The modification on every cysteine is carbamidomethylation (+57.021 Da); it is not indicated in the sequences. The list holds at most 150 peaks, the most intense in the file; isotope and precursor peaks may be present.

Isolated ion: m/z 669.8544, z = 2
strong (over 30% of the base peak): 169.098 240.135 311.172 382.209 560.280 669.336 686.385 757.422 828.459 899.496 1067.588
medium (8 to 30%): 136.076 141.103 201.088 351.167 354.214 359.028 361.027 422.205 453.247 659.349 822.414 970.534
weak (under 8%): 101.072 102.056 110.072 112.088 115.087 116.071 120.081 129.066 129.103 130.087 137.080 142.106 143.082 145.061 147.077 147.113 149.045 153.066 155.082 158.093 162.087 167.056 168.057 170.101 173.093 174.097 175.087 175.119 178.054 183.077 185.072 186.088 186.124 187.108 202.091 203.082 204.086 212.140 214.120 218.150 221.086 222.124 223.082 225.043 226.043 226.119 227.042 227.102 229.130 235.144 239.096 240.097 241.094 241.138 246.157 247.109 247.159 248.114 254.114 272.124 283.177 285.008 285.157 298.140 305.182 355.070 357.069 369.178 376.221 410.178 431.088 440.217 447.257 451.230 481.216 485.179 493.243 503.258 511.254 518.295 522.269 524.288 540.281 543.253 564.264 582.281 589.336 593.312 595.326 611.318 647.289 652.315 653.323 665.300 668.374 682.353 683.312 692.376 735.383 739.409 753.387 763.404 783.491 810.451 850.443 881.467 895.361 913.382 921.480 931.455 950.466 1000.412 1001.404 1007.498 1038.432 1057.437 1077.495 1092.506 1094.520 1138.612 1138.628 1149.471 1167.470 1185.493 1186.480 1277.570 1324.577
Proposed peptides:
1. EAAPAAAAPAAAASAK, probability 99%
Molecular formula: C57H95N17O20
Cleavages seen: 14 of 15
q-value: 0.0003
Organism: Enterobacter cloacae
Precursor neutral mass: 1337.694 Da
Stretches of unproven order: E1-A2
Labelled peaks:
y8+	686.385
y13+	1067.588
y11+	899.496
y10+	828.459
y9+	757.422
internal PAAAA	382.209
internal AAPA	311.172
internal AAP	240.135
internal AP	169.098
y12+	970.534
b2+	201.088
internal AP-CO	141.103
b5-H2O+	422.205
b4-H2O+	351.167
b3+	272.124
b6+	511.254
b6-H2O+	493.243
b5+	440.217
b4+	369.178
y4+	376.221
y5+	447.257
a2+	173.093
y3+	305.182
y6+	518.295
b2-H2O+	183.077
y14+	1138.628
b3-H2O+	254.114
internal AA-CO	115.087
internal AAP 13C	241.138
internal AAA	214.120
y1-H2O+	129.103
y1+	147.113
internal AAAA	285.157
internal AP 13C	170.101
b8+	653.323
y7+	589.336
a1+	102.056
y2+	218.150
b2+ 13C	202.091
internal AA	143.082
y9-H2O+	739.409
y1-NH3+	130.087
internal AP-CO 13C	142.106
a2+ 13C	174.097
y10-H2O+	810.451

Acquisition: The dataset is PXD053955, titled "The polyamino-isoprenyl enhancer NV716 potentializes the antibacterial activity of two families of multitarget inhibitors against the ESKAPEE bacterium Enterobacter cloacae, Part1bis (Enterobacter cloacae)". Species: Enterobacter cloacae. Recorded for this sample: strain: ATCC 23355; material: cell lysate; extract: streptavidin enrichment of click-labelled proteins. The protease here was trypsin. Spectra were acquired on Q Exactive Plus. Where isotope peaks gave a fragment's charge, it was converted to its singly charged m/z.